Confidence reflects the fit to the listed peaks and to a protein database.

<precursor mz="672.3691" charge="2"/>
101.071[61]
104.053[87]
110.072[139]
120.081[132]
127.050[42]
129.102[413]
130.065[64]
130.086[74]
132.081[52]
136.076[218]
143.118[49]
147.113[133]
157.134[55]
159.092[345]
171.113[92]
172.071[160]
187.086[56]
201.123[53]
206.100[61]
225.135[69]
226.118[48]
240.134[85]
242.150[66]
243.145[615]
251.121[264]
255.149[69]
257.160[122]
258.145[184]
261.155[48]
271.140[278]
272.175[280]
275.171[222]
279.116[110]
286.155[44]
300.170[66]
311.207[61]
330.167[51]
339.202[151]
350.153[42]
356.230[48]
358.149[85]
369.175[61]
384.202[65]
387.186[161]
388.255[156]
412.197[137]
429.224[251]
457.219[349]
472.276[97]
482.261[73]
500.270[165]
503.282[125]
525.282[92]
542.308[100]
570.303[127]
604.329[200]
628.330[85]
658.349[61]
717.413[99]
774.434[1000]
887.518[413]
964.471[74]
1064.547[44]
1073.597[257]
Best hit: GGGVWIGLTDIQK
Estimated probability: 99%
Competing matches: none
Elemental formula: C61H98N16O18
Monoisotopic mass: 1342.7245 Da
Precursor mass error: -0.6 ppm
Protein match: C-type lectin domain-containing protein (A0A8C4EP26)
Protein positions: 192-204
Species: Dicentrarchus labrax
Measured neutral mass: 1342.724 Da
Order not shown by the fragments: none
Peak assignments:
101.071[61] [Imm-Q]
104.053[87] [none]
110.072[139] [none]
120.081[132] [none]
127.050[42] [none]
129.102[413] [y1-H2O]
130.065[64] [none]
130.086[74] [y1-NH3]
132.081[52] [none]
136.076[218] [none]
143.118[49] [internal IG-CO]
147.113[133] [y1]
157.134[55] [none]
159.092[345] [Imm-W]
171.113[92] [internal IG]
172.071[160] [b3]
187.086[56] [none]
201.123[53] [none]
206.100[61] [none]
225.135[69] [none]
226.118[48] [none]
240.134[85] [none]
242.150[66] [internal IQ]
243.145[615] [a4]
251.121[264] [none]
255.149[69] [none]
257.160[122] [y2-H2O]
258.145[184] [y2-NH3]
261.155[48] [none]
271.140[278] [b4]
272.175[280] [internal WI-CO]
275.171[222] [y2]
279.116[110] [none]
286.155[44] [internal VW]
300.170[66] [internal WI]
311.207[61] [none]
330.167[51] [internal LTD]
339.202[151] [none]
350.153[42] [none]
356.230[48] [none]
358.149[85] [none]
369.175[61] [none]
384.202[65] [none]
387.186[161] [internal GLTD]
388.255[156] [y3]
412.197[137] [none]
429.224[251] [a5]
457.219[349] [b5]
472.276[97] [none]
482.261[73] [none]
500.270[165] [none]
503.282[125] [y4]
525.282[92] [none]
542.308[100] [a6]
570.303[127] [b6]
604.329[200] [y5]
628.330[85] [none]
658.349[61] [none]
717.413[99] [y6]
774.434[1000] [y7]
887.518[413] [y8]
964.471[74] [none]
1064.547[44] [none]
1073.597[257] [y9]

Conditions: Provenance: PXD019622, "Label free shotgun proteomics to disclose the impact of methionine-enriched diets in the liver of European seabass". Sample: Dicentrarchus labrax. Proteins were cut into peptides with trypsin. Instrument | Q Exactive.